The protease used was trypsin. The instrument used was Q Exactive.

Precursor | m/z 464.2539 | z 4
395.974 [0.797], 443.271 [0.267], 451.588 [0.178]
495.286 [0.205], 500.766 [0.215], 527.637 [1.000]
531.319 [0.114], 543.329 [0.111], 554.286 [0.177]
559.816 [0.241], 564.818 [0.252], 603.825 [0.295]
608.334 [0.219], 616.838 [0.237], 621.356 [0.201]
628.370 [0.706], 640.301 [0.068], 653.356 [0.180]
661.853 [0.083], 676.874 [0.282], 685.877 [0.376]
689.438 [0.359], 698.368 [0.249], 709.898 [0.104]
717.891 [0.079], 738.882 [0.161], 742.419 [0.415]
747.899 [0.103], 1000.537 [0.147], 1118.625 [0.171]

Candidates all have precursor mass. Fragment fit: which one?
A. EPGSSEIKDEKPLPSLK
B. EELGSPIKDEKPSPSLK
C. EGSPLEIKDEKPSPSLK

The answer is C, EGSPLEIKDEKPSPSLK. The b and y ions that match come to 2 for A, 6 for B and 10 for C.

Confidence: confident
Fragment ions:
mz,ion
527.637,y14(3+)
628.370,y6
742.419,y13(2+)
685.877,y12(2+)
676.874,y12-H2O(2+)
564.818,y10(2+)
500.766,y9(2+)
495.286,y13(3+)
621.356,y11(2+)
1000.537,y9
531.319,y5